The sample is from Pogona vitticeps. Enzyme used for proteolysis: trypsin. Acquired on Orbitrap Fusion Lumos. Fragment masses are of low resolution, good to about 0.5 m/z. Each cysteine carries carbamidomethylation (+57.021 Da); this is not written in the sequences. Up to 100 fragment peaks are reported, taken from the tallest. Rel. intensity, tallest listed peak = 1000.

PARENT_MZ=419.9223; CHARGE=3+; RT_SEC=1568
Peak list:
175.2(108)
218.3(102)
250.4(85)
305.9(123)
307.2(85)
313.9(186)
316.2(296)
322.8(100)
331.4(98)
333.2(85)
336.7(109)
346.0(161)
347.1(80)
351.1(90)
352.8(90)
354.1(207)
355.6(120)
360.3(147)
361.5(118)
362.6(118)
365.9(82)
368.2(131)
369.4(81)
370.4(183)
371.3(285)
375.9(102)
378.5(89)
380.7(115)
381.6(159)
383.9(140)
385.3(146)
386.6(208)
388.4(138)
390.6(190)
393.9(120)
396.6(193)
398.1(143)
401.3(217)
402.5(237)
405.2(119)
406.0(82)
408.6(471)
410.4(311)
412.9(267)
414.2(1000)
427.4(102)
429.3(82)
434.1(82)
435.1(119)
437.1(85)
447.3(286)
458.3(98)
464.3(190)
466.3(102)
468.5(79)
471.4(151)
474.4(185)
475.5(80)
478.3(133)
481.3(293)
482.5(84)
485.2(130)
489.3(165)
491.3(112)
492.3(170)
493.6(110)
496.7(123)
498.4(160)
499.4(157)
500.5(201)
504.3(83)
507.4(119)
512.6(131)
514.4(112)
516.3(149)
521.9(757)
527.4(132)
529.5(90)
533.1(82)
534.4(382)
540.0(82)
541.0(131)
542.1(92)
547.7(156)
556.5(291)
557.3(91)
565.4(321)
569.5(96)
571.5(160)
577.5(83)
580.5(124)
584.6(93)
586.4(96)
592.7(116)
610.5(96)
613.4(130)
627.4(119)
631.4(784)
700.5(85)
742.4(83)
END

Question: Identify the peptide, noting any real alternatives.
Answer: KQLEKETLLR, 0.98

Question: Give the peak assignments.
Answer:
  175.2 y1
  401.3 y3
  414.2 p-H2O+++
  565.4 y9++
  627.4 b5
  631.4 y5

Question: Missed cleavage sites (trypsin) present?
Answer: Cleavage did not occur after K1 and K5; the total is 2.

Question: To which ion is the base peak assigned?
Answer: Ion: p-H2O+++. m/z: 414.2. Corresponds to the whole peptide after loss of water.